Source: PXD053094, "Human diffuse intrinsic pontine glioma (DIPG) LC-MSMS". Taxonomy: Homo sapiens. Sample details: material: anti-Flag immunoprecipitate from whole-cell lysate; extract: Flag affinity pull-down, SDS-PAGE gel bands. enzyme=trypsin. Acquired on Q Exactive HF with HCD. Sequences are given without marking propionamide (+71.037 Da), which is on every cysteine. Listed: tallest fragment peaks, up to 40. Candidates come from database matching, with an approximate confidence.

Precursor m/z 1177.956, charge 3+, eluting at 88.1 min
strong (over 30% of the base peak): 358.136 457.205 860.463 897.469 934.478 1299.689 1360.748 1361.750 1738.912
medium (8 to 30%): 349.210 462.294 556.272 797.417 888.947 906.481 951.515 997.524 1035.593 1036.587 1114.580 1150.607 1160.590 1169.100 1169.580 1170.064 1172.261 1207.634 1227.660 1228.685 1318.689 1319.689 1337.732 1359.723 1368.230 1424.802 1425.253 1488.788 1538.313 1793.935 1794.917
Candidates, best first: {"DNQVVQLHPSTVLD(-h2o)HKPEWVLYNEFVLTTK": 0.30}
Precursor neutral mass: 3530.846 Da
Peaks accounted for:
- 349.210: y3
- 462.294: y4
- 951.515: y8
- 1114.580: y9
- 1227.660: y10
- 1738.912: y14
- 1207.634: y20++
- 1299.689: y22++
- 1368.230: y23++
- 1488.788: y25++
- 1538.313: y26++
- 358.136: b3
- 457.205: b4
- 556.272: b5
- 797.417: b7
- 934.478: b8
- 1318.689: b12
- 1793.935: b16
- 897.469: b16++
- 888.947: b16-NH3++
- 906.481: a8
- 1172.261: precursor-NH3+++
- 1319.689: b12 iso1